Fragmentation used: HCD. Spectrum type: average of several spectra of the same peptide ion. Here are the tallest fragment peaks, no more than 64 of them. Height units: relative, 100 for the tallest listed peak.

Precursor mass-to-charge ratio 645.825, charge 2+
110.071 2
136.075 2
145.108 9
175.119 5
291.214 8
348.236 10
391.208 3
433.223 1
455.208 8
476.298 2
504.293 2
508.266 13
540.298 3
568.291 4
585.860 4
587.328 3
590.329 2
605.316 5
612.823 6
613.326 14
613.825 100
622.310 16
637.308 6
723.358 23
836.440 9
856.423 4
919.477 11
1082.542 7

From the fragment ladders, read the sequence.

Precursor m/z 645.825, charge 2+, neutral mass 1289.635 Da.

y series, C-terminal end first, starting from the mass of water plus a proton (19.018):
y1 291.214: +272.196 = K(+144.10)
y2 348.236: +57.022 = G
y(n) 508.266: +160.030 = possibly C + G
y(n) 622.310: +114.044 = N
y(n) 723.358: +101.048 = T
y(n) 836.440: +113.082 = L/I
MH+ exceeds the last y ion by 454.20, corresponding to possibly M(+15.99) + Y, after taking off the terminal +144.10

b ions, from the N-terminus, starting at a proton (1.007):
b2 455.208: +454.201 = possibly M(+15.99) + Y, after taking off the terminal +144.10
b3 568.291: +113.083 = L/I

Combined: [454.201]LTN[160.030]GK(+144.10). These steps give only the mass of each gap. Mass does not tell L from I, so L stands for either.

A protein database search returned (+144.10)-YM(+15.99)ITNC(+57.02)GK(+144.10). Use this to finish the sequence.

454.201: (+144.10)-YM(+15.99), 454.201 by calculation
160.030: C(+57.02), 160.031 by calculation
Total: 1289.635 Da calculated, 1289.635 Da from the precursor.

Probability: 99%
Peak labels: 136.075 imm Y | 145.108 cleaved tag | 291.214 y1 | 348.236 y2 | 391.208 b2-CH4SO | 455.208 b2 | 504.293 b3-CH4SO | 508.266 y3 | 540.298 a3 | 568.291 b3 | 613.825 p-CH4SO^2 | 622.310 y4 | 637.308 p-NH3^2 | 723.358 y5 | 836.440 y6 | 919.477 y7-CH4SO